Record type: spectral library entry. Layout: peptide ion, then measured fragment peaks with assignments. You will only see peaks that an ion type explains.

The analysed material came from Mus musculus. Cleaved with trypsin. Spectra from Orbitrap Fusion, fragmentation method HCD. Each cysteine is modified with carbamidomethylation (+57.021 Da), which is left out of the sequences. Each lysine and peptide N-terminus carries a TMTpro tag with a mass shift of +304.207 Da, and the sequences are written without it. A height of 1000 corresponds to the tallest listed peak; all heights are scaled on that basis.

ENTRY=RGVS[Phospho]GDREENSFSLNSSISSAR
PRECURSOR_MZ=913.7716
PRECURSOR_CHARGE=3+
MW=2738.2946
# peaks
175.119 47 y1
461.316 13 b1
636.836 19 b9-H3PO4++
686.427 24 b4-H3PO4
707.371 12 y7
821.414 20 y8
858.477 34 b6-H3PO4
881.114 1000 precursor-H3PO4+++
883.424 11 y16-H2O++
892.433 57 y16++
908.101 25 precursor-NH3+++
934.498 11 y9
978.456 24 y18++
1021.531 18 y10
1091.014 21 y21-H3PO4++
1168.598 14 y11
1369.675 19 y13
Reliability: 99%

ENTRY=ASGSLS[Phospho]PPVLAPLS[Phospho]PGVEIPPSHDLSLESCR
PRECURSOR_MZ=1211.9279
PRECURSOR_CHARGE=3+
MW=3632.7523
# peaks
294.181 62 int(PPV)
376.252 69 b1
383.192 143 int(PGVE)
422.182 130 y3
478.302 64 int(PPVLA)
496.277 58 int(PGVEI)
607.339 92 b4
650.803 148 y11++
699.328 1000 y12++
720.419 87 b5
751.340 84 y6
789.443 822 b6-H3PO4
864.422 214 y7
886.497 78 b7-H3PO4
946.962 71 y17++
979.452 97 y8
981.472 148 y18-H3PO4++
1082.612 164 b9-H3PO4
1086.541 168 y20-H3PO4++
1116.515 68 y9
1122.060 65 y21-H3PO4++
1180.594 71 b9
1195.701 251 b10-H3PO4
1203.548 66 y10
1266.738 369 b11-H3PO4
1293.681 95 b10
1300.597 182 y11
1364.729 171 b11
1379.635 68 y12-H2O
1380.633 79 y12-NH3
1397.648 959 y12
1510.730 81 y13
1639.772 100 y14
2172.070 69 y20-H3PO4
Reliability: 99%

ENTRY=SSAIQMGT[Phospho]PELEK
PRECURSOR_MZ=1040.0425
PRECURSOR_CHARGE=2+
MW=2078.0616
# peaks
305.216 294 whole tag
392.248 230 b1
451.321 395 y1
479.276 116 b2
550.317 349 b3
580.365 139 y2
663.403 473 b4
693.450 245 y3
791.458 496 b5
919.542 1000 y5
922.503 245 b6
991.052 819 precursor-H3PO4++
1059.601 238 y7-H3PO4
1062.556 793 b8-H3PO4
1190.635 109 y8-H3PO4
1318.695 133 y9-H3PO4
Reliability: 99%